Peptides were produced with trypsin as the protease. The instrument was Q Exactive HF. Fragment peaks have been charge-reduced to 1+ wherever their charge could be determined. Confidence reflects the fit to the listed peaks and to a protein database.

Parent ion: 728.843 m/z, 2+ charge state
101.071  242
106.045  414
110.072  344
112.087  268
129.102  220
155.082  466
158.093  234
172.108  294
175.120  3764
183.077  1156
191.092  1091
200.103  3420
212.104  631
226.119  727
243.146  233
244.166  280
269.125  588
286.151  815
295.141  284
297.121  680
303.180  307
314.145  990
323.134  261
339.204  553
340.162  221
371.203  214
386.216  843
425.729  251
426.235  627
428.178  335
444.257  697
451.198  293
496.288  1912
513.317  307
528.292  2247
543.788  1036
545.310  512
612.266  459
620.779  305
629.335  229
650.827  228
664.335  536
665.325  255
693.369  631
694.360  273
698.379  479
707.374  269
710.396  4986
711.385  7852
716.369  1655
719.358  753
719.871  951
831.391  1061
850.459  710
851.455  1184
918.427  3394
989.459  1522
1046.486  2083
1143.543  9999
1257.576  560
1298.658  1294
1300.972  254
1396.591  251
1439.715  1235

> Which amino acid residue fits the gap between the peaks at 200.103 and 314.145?
Peak-to-peak difference 114.042; matches asparagine (N), residue mass 114.043.

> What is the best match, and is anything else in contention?
AQNPGASDSTPQGAR
Confidence: 99%
Also possible: -

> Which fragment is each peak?
1143.543 y12, 175.120 y1, 200.103 b2, 918.427 y9, 528.292 y5, 1046.486 y11, 716.369 y7, 989.459 y10, 183.077 b2-NH3, 831.391 y8, 314.145 b3, 286.151 a3, 226.119 internal-PQ, 297.121 b3-NH3, 212.104 internal-NP, 269.125 internal-NPG, 1257.576 y13, 155.082 internal-PG, 428.178 internal-PGASD, 303.180 y3, 620.779 y13-NH3++, 172.108 a2, 451.198 b5-NH3, 112.087 imm. R-NH3, 101.071 imm. Q, 158.093 y1-NH3, 629.335 y6, 340.162 internal-QNP

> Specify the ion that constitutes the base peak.
Assignment for m/z 1143.543: y12, i.e. the last 12 residues (PGASDSTPQGAR), charge 1+.

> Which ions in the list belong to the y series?
y1, y3, y5, y6, y7, y8, y9, y10, y11, y12 and y13.

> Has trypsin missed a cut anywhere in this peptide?
Missed sites: 0.